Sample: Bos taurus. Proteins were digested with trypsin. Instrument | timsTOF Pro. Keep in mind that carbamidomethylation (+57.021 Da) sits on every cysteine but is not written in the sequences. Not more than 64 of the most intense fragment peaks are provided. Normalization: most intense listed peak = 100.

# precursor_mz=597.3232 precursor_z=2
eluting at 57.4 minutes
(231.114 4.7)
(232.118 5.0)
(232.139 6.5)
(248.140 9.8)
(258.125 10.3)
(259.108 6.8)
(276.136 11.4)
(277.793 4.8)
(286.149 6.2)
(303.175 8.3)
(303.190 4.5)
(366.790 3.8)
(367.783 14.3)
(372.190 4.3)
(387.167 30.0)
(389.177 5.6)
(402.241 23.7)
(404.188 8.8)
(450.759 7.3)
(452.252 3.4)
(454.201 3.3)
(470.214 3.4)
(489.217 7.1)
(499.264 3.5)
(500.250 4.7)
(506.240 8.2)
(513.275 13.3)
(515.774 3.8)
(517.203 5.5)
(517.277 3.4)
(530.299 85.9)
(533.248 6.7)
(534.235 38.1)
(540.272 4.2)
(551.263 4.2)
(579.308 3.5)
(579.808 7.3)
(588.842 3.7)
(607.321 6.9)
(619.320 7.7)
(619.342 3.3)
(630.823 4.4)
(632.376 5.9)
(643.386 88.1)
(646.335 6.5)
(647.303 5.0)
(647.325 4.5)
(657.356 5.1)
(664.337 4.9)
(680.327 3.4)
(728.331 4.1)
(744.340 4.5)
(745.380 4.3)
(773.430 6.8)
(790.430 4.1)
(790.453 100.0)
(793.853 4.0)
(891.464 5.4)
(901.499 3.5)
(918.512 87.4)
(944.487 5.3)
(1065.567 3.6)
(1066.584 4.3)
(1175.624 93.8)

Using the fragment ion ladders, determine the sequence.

Given a precursor m/z of 597.3232 and a charge of 2+, the neutral mass equals 1192.632 Da.

The y series goes from the C-terminus, and its starting value is water plus a proton (19.018):
y2 232.139: +213.121 = a gap consistent with G + R, or N + V
y3 303.175: +71.036 = A
y4 402.241: +99.066 = V
y5 530.299: +128.058 = Q
y6 643.386: +113.087 = L/I
y7 790.453: +147.067 = F
y8 918.512: +128.059 = Q
y9 1065.567: +147.055 = F
The gap from the last y ion to the whole peptide (MH+) is 128.07, which corresponds to Q

b series (read from the N-terminus; start 1.007, a proton):
b2 276.136: +275.129 = a gap consistent with F + Q, or K + M(+15.99)
b3 404.188: +128.052 = Q
b4 551.263: +147.075 = F
b5 664.337: +113.074 = L/I
b7 891.464: +227.127 = a gap consistent with A + R, or L/I + N, or Q + V
Gap from the last b ion to MH+ - H2O: 284.16 = a gap consistent with Q + R

The steps fix QFQFLQVA(213.121 Da), where a mass stands for residues that they leave open. L is written for L/I.

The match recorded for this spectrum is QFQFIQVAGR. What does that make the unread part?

GR accounts for the 213.121 gap (calc. 213.123).
The whole peptide comes to 1192.635 Da, against 1192.632 measured.

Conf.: 99%
Explained peaks: {"y2": 232.139, "a2": 248.140, "b2-H2O": 258.125, "b2-NH3": 259.108, "b2": 276.136, "y3-NH3": 286.149, "y3": 303.175, "b3-NH3": 387.167, "y4": 402.241, "b3": 404.188, "y5-NH3": 513.275, "internal QFIQ": 517.277, "y5": 530.299, "b4-H2O": 533.248, "b4-NH3": 534.235, "b4": 551.263, "y6": 643.386, "b5-H2O": 646.335, "b5-NH3": 647.325, "b5": 664.337, "y7-NH3": 773.430, "y7": 790.453, "b7": 891.464, "y8-NH3": 901.499, "y8": 918.512, "b8-H2O": 944.487, "y9": 1065.567}